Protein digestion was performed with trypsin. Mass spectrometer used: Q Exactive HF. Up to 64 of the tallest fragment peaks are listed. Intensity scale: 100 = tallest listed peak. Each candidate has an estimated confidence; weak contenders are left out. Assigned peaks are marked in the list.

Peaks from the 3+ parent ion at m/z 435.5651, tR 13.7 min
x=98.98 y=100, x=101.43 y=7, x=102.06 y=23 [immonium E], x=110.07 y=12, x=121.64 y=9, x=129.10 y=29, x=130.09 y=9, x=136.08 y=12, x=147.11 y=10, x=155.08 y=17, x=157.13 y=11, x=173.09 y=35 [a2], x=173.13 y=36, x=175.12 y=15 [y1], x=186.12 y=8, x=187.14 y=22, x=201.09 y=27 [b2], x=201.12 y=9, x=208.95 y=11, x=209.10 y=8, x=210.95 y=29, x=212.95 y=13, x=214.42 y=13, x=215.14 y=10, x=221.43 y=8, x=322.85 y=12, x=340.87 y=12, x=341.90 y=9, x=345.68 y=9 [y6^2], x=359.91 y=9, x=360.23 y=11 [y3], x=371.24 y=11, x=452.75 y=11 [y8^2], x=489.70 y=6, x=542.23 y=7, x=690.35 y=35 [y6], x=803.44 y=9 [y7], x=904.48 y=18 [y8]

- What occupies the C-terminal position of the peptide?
  Arginine (R)

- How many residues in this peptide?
  Its length is 12 residues.

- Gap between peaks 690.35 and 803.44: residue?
  Gap 113.09: leucine or isoleucine (L/I), residue mass 113.08.

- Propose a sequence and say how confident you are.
  - AESITITNDKGR 0.99

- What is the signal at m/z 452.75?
  The ion y8^2 gives the peak at m/z 452.75; it corresponds to the last 8 residues (TITNDKGR), charge 2+.

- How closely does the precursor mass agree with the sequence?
  Expected m/z 435.5650; deviation +0.2 ppm.

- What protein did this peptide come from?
  Endoplasmic reticulum chaperone BIP (ASPBRDRAFT_25437, A0A1L9V1X6), residues 540 to 551.

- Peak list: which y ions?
  y1, y3, y6, y7 and y8.